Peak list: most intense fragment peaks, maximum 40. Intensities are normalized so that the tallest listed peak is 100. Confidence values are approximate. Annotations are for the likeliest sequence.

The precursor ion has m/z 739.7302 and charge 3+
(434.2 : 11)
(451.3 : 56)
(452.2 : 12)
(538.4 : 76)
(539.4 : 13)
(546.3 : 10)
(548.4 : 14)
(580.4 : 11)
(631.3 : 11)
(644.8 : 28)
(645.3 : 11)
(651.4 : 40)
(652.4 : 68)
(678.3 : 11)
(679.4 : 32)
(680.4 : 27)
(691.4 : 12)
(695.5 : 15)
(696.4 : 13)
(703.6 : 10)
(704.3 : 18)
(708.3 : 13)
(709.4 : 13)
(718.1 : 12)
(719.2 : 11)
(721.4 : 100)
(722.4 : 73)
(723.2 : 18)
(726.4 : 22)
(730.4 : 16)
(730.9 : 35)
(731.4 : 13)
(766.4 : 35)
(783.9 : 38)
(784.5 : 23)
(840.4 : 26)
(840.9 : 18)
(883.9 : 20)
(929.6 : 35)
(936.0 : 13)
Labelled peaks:
451.3	y1
538.4	y2
651.4	y3
766.4	y4
929.6	y5
691.4	b3
644.8	b8++
726.4	b9++
783.9	b10++
840.4	b11++
883.9	b12++
452.2	y1 13C
539.4	y2 13C
Assignment: EK[+304.2071]EPEEELYDLSK[+304.2071] [99%]
Modified residues: a TMTpro tag on K2 and a TMTpro tag on K13; Calculated mass: 2216.1709 Da; Mass error: -1.0 ppm; Share of listed intensity explained: 40%; Bonds covered: 6 of 12; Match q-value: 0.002; Species: Homo sapiens; Observed mass: 2216.169 Da

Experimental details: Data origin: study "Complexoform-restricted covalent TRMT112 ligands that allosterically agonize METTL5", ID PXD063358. Derived from Homo sapiens. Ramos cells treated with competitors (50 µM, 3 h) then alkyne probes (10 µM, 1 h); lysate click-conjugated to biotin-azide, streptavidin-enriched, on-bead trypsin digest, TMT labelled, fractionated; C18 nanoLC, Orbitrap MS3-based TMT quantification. Sample details: strain: Ramos; material: cells; extract: streptavidin enrichment of probe-labelled proteins (protein-directed ABPP); method: TMT multiplex, MS3, Orbitrap; multiplexed conditions: DMSO or competitors FWG-1A, FWG-1B, FWG-2A, FWG-2B (50 µM, 3 h) followed by alkyne probes FWG-3A, FWG-3B, FWG-4A, FWG-4B (10 µM, 1 h); fraction: 03. Digest: trypsin. Fragmentation type: CID. Fragment m/z values are accurate only to about 0.5.